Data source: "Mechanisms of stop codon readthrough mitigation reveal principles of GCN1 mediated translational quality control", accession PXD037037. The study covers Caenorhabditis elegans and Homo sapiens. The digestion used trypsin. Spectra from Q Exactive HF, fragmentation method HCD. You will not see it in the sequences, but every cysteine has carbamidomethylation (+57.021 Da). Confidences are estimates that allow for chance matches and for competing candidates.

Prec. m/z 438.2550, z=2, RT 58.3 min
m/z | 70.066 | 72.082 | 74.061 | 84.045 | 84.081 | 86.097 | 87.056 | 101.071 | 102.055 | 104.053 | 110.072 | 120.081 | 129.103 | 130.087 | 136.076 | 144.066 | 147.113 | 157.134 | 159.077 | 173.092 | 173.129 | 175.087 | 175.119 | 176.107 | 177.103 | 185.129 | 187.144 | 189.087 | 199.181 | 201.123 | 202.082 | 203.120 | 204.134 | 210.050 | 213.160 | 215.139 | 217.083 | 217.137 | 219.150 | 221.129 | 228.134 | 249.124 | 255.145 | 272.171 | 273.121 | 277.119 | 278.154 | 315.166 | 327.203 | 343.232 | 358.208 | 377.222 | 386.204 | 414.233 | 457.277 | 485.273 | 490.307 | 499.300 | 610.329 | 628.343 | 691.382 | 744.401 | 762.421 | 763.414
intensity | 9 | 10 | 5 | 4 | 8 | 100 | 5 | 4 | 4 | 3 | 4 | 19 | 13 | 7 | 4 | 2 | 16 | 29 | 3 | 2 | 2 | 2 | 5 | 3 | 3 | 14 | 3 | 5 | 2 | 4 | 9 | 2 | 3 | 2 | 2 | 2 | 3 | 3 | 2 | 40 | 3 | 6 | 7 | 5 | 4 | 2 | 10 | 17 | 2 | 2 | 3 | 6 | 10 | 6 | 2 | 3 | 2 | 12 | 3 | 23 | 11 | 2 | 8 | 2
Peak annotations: 147.113 [y1 +K] | 278.154 [y2 +M] | 377.222 [y3 +V] | 490.307 [y4 +L] | 691.382 [y6 +SN] | 762.421 [y7 +A] | 185.129 [b2 +LA] | 386.204 [b4 +SN] | 129.103 [y1-H2O] | 130.087 [y1-NH3] | 157.134 [a2] | 358.208 [a4] | 159.077 [int. AS] | 202.082 [int. SN] | 213.160 [int. LV] | 228.134 [int. NL] | 273.121 [int. ASN] | 315.166 [int. SNL] | 327.203 [int. NLV] | 414.233 [int. SNLV] | 72.082 [imm V] | 84.081 [imm K-NH3] | 86.097 [imm L/I] | 87.056 [imm N] | 104.053 [imm M]
Leading candidate: LASNLVMK
Probability correct: 99%
Mods: none
Elemental formula: C38H70N10O11S
Mass error: +0.9 ppm
Explained intensity: 59%
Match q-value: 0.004
Neutral mass: 874.495 Da
Order not fixed by the main ion series: S3-N4